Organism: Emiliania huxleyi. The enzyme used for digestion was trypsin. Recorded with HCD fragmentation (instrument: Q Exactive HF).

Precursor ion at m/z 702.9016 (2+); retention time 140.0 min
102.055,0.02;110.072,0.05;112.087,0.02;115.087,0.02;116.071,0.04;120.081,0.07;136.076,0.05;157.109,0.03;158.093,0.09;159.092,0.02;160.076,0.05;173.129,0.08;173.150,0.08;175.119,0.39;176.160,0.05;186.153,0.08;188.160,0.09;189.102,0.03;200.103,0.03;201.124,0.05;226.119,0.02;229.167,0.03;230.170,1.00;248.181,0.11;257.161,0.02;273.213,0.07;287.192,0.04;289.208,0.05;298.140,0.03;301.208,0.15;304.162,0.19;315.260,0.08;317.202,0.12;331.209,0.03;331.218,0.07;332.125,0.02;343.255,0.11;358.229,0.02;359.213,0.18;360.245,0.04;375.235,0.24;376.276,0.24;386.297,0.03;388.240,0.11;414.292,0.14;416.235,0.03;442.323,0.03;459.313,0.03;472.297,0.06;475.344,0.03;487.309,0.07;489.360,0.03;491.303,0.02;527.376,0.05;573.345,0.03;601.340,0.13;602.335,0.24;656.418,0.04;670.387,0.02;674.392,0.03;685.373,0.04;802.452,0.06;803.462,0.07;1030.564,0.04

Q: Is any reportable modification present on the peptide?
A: Yes. Modification entry: a TMT 6/10/11-plex tag on the N-terminus.

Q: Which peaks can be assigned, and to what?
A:
- 175.119: y(1) +R
- 375.235: y(3) +TV
- 803.462: y(7)
- 317.202: b(1) +[+229.1629]-S
- 388.240: b(2) +A
- 487.309: b(3) +V
- 602.335: b(4) +D
- 802.452: b(6) +TV
- 1030.564: b(8) +ID
- 157.109: y(1)-H2O
- 158.093: y(1)-NH3
- 257.161: y(2)-NH3
- 685.373: b(5)-H2O
- 289.208: a(1)
- 360.245: a(2)
- 459.313: a(3)
- 112.087: Imm-R-NH3
- 230.170: intact tag

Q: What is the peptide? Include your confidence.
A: [+229.1629]-SAVDTVIDTVR
Confidence: 99%

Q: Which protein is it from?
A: ABC transporter protein (EMIHUDRAFT_68429, R1CZ91), residues 61 to 71.

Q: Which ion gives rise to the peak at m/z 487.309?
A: m/z 487.309: b(3), the first 3 residues (SAV), charge 1+.

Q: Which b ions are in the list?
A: b1, b2, b3, b4, b6 and b8.